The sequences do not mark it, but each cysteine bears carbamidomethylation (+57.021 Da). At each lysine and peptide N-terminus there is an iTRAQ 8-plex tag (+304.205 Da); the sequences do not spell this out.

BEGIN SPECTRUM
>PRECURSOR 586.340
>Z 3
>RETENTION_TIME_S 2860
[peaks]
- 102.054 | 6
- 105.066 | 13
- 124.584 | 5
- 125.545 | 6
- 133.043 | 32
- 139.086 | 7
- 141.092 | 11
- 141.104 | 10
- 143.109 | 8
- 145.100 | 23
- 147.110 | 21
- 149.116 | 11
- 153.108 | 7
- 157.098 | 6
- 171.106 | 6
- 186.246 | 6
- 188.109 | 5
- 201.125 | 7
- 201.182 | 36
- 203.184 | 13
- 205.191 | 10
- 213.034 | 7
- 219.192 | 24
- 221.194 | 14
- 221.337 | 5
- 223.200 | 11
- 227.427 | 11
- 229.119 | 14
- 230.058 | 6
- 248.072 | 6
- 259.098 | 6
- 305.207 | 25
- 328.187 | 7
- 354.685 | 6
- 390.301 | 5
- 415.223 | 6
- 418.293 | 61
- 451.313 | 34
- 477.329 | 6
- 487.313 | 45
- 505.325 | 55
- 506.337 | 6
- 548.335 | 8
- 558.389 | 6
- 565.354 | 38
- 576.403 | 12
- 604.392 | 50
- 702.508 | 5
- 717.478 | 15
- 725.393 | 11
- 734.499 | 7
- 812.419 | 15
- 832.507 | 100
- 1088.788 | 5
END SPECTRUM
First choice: LSVLDLSCNK [0.99]
Share of listed intensity explained: 58%
Cleavages seen: 9 of 9
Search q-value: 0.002
Stretches of unproven order: none
Fragment assignments:
133.043 → imm(C(cam))
229.119 → LD internal
328.187 → VLD internal
354.685 → y3-NH3++
390.301 → a1
418.293 → b1
451.313 → y1
477.329 → a2
487.313 → b2-H2O
505.325 → b2
548.335 → y2-NH3
565.354 → y2
576.403 → a3
604.392 → b3
717.478 → b4
725.393 → y3
812.419 → y4
832.507 → b5

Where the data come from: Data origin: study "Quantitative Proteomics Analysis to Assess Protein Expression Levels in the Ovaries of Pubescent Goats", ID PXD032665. The sample material stems from Capra hircus. Proteins were subjected to digestion with trypsin. Spectra were acquired on Q Exactive HF.